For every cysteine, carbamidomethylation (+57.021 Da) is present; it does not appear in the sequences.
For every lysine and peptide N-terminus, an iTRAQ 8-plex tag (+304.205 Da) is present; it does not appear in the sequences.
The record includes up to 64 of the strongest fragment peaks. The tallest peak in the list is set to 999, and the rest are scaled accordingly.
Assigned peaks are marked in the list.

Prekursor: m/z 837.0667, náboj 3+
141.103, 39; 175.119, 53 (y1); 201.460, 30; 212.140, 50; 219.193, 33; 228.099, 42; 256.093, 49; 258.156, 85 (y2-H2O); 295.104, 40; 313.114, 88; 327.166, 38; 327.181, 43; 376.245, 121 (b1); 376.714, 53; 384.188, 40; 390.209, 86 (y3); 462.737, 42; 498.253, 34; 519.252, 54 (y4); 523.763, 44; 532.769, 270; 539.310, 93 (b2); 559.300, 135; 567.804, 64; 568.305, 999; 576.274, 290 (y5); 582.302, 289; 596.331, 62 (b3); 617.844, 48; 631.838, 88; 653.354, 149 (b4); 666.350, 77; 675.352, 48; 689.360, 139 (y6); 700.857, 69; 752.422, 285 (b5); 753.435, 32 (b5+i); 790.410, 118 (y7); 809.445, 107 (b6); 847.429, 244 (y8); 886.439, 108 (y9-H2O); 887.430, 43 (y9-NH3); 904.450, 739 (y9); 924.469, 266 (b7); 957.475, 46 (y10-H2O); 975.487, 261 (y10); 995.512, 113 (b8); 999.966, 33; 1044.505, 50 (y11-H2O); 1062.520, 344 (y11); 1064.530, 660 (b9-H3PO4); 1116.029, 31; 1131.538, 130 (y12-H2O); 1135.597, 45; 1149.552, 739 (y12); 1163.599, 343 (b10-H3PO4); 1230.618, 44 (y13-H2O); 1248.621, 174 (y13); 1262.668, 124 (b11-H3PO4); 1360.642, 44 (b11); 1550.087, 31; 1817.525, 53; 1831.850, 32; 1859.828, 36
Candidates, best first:
#1 AYGGVGDAS[+79.9663]VVSSAGGTLGENTR (almost certain)
Modified residues: phosphorylation on S9 | Bond coverage: 20 of 22

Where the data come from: The origin of the sample is Phaeodactylum tricornutum. The sample: material: cells; fraction: fraction 2. Mass spectrometer used: LTQ Orbitrap Velos.